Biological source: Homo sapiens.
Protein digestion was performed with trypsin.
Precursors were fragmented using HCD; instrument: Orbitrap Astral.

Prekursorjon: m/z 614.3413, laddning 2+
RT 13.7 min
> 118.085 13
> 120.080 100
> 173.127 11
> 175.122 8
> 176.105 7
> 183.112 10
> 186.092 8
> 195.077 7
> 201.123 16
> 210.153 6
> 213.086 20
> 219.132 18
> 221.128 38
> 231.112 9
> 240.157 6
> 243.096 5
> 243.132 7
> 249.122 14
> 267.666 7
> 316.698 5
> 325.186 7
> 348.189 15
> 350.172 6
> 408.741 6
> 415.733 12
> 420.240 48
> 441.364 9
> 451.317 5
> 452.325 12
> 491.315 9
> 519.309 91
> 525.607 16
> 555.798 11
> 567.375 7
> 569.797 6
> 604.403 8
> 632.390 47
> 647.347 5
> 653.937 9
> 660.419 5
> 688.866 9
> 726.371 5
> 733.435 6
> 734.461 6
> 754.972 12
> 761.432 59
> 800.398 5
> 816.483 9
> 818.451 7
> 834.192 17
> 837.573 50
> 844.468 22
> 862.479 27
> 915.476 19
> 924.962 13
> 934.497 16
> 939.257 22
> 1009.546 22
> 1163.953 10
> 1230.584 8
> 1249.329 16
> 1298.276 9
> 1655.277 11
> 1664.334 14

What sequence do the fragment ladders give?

Neutral mass 1226.668 Da (precursor m/z 614.3413, 2+).

b ions in order from the N-terminus, measured from a proton (1.007):
b1 420.240: +419.233 = D with the terminal +304.21
b2 519.309: +99.069 = V
b3 632.390: +113.081 = L/I
b4 761.432: +129.042 = E
b5 862.479: +101.047 = T
b6 1009.546: +147.067 = F
From the last b ion to the whole peptide (MH+, less water): 200.12 = possibly L/I + S, or T + V

That gives [TMTpro]-DVLETF(200.12 Da); these steps do not settle the rest. Read L as L or I.

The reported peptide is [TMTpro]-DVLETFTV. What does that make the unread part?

- TV: calculated 200.116, observed 200.12
Peptide mass: 1226.672 Da (calculated).

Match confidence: 0.99
Annotation:
imm. F	120.080
b2	519.309
b4	761.432
b1	420.240
b3	632.390
internal-TF-CO	221.128
b5	862.479
b5-H2O	844.468
b6	1009.546
y2	219.132
y2-H2O	201.123
y3-H2O	348.189
internal-TF	249.122
y1	118.085
internal-TF-H2O	231.112
a2	491.315
internal-LE	243.132
a4	733.435
internal-TFT	350.172